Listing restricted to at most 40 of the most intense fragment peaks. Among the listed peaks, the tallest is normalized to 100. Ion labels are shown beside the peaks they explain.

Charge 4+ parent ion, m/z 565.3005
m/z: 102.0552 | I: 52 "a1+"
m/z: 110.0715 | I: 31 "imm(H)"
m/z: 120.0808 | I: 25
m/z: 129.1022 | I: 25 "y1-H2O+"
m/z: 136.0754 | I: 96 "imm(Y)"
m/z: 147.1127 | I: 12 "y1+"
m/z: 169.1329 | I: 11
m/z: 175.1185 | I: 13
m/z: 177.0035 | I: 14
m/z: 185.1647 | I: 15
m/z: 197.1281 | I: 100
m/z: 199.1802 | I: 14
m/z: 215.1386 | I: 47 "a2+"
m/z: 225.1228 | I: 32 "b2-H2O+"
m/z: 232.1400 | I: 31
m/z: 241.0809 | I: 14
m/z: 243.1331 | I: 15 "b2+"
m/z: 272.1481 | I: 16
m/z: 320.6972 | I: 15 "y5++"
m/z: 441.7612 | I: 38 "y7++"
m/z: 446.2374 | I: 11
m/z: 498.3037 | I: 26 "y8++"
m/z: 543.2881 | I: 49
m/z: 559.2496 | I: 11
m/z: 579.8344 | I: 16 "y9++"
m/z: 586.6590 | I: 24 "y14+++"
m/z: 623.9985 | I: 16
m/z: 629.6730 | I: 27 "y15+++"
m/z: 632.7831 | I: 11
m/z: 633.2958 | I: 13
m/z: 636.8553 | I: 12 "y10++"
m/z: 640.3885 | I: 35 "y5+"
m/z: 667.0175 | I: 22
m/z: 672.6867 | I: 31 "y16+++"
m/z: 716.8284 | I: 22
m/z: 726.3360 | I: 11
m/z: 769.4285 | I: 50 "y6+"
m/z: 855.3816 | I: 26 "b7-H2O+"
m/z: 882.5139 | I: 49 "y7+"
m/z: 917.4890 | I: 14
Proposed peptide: ELEETRDLNYLLESHLRK (prob. 99%)
PTMs: none; Calculated mass: 2257.1703 Da; Precursor error: +1.2 ppm; Matched intensity: 60%; Cleavages seen: 10 of 17; Organism: Homo sapiens; Measured neutral mass: 2257.173 Da; Order not shown by the fragments: E1-L2, T5-L8, S14-R17

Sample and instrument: Species sampled: Homo sapiens. Experimental condition: material: ejaculated spermatozoa. The enzyme used for digestion was trypsin. The spectra were recorded with HCD fragmentation.